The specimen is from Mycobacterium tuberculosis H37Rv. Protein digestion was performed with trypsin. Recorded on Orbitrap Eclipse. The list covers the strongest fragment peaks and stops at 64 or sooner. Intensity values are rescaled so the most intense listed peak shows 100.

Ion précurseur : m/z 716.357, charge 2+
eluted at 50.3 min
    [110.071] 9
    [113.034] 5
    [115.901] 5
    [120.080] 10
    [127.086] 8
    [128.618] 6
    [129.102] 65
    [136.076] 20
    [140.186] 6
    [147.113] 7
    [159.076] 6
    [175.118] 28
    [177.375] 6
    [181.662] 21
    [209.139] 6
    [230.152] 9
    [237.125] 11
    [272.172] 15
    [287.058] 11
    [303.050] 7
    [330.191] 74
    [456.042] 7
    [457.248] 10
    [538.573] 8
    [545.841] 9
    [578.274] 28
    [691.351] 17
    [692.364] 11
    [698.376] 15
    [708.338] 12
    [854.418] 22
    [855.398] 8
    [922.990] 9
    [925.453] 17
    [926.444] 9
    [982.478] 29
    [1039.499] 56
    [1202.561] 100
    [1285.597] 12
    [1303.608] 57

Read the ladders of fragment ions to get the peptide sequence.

The neutral mass calculated from the precursor m/z 716.357 and charge 2+ is 1430.699 Da.

y-ion ladder, read starting at the C-terminus, from H2O plus a proton (19.018):
y1 175.118: +156.100 = R
y(n) 578.274: +403.156 = a gap, left open
y(n) 691.351: +113.077 = L/I
y(n) 854.418: +163.067 = Y
y(n) 925.453: +71.035 = A
y(n) 982.478: +57.025 = G
y(n) 1039.499: +57.021 = G
y(n) 1202.561: +163.062 = Y
y(n) 1303.608: +101.047 = T
Remaining mass between the last y ion and MH+: 128.10 = K

From these steps alone: KTYGGAYL[gap 403.156]R. L is written for L/I.

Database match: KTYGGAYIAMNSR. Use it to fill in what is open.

403.156 Da is AMNS, whose residues add up to 403.153.
Total: 1430.698 Da calculated, 1430.699 Da from the precursor.

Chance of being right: 99%
Peak annotations: y11 at 1202.561, y12 at 1303.608, y10 at 1039.499, y9 at 982.478, y5 at 578.274, y1 at 175.118, y7 at 854.418, Imm-Y at 136.076, y8 at 925.453, y6 at 691.351, y12-18 at 1285.597, b2 at 230.152